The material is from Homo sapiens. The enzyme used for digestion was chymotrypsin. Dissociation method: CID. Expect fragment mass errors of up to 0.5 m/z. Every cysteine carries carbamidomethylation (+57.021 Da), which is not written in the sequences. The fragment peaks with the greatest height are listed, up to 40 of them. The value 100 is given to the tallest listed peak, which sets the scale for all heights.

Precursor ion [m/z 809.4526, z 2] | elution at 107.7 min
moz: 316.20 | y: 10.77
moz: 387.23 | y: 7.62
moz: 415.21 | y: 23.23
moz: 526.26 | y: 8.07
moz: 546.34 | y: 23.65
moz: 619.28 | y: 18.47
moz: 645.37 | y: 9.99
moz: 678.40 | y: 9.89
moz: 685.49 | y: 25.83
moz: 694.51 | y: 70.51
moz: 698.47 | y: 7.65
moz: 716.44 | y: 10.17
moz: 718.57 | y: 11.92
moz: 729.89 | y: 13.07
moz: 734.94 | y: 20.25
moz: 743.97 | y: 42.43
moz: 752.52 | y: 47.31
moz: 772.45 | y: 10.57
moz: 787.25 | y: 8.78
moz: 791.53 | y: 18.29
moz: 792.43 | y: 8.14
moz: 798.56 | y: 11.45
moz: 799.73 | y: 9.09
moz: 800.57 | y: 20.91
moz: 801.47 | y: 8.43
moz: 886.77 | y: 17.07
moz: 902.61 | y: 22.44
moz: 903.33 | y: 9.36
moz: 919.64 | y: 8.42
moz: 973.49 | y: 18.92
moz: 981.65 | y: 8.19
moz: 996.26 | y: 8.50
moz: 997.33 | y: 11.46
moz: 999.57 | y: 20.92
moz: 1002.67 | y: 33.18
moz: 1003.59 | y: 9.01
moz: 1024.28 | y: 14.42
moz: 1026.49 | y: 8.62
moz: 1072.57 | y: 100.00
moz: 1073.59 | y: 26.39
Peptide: LETSEKITAVSLDVL [near certain]
Modified residues: none
Calculated monoisotopic mass: 1616.8873 Da
Error: +2.1 ppm
Share of listed intensity explained: 47%
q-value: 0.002
Source protein: Pro-epidermal growth factor (EGF, P01133)
Position in protein: 196-210
Species: Homo sapiens
Neutral mass: 1616.891 Da
Peak labels:
316.20 → a3
546.34 → y5
645.37 → y6
694.51 → b13(2+)
698.47 → y7-H2O
716.44 → y7
743.97 → b14(2+) or y14-H2O(2+)
800.57 → p-H2O(2+)
902.61 → b8
973.49 → b9
1072.57 → b10
1073.59 → b10 iso1